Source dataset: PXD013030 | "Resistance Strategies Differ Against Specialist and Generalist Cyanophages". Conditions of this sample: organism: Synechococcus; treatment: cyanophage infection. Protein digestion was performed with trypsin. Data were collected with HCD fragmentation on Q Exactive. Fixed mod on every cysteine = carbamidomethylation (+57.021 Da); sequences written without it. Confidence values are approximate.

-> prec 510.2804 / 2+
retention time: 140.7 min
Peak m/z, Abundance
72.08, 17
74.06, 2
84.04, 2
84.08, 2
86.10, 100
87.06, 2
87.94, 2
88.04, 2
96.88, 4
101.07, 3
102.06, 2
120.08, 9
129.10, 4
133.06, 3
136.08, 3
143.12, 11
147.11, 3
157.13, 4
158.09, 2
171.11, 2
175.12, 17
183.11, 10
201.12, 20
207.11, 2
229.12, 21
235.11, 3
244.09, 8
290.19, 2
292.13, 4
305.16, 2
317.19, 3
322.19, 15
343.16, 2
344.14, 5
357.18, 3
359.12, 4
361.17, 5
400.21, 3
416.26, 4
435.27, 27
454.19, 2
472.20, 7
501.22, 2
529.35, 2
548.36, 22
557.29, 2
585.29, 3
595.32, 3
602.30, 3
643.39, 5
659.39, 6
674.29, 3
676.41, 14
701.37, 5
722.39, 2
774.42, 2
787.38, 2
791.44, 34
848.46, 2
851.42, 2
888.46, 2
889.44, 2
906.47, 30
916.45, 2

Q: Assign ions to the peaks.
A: y1 = 175.12, y2 = 322.19, y3 = 435.27, y4 = 548.36, y5 = 676.41, y6 = 791.44, y7 = 906.47, b2 = 229.12, b3 = 344.14, b4 = 472.20, b5 = 585.29, y1-NH3 = 158.09, y2-NH3 = 305.16, y5-NH3 = 659.39, y6-NH3 = 774.42, y7-H2O = 888.46, y7-NH3 = 889.44, b4-H2O = 454.19, a2 = 201.12, a5 = 557.29, internal DQ = 244.09, internal DQI = 357.18, internal DDQ = 359.12, Q-NH3 immonium = 84.04, L/I immonium = 86.10, D immonium = 88.04, Q immonium = 101.07, F immonium = 120.08

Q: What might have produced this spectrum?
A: LDDQIIFR
Match probability: 99%

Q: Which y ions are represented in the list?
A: y1, y2, y3, y4, y5, y6 and y7.

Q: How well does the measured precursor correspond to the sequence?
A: Taking 510.2796 as the calculated m/z, the error equals +1.5 ppm.

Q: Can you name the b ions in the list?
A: b2, b3, b4 and b5.

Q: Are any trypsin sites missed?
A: None were missed.